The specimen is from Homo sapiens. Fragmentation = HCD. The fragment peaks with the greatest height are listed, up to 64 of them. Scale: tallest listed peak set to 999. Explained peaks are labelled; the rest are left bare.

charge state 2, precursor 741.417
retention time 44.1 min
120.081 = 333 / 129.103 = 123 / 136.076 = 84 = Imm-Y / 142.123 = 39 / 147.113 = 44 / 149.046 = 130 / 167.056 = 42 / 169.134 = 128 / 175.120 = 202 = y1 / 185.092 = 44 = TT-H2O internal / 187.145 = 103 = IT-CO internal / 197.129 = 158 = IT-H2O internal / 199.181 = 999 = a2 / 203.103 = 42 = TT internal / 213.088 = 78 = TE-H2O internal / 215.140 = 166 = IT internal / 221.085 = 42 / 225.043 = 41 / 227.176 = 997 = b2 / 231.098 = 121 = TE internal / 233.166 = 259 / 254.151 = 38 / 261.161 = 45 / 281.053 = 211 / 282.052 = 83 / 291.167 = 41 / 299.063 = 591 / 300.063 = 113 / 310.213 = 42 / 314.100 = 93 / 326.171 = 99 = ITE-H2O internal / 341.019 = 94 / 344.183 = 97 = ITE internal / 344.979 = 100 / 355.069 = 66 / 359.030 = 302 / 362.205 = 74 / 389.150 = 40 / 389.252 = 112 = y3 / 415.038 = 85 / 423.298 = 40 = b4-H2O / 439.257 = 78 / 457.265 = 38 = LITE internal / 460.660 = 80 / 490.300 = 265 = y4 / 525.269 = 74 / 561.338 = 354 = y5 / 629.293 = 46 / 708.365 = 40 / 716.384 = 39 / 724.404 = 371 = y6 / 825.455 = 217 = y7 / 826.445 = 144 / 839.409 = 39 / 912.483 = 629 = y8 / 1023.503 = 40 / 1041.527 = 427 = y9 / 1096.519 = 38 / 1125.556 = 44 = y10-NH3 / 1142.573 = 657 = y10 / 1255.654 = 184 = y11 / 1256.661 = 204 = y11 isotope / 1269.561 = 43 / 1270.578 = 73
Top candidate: LLITESTYATTIR
Probability: 99%
Other possibilities: none found
Mods: none
Elemental formula: C66H112N16O22
Protein's organism: Homo sapiens
Neutral mass: 1480.819 Da
Residues whose order the peaks leave open: T11-I12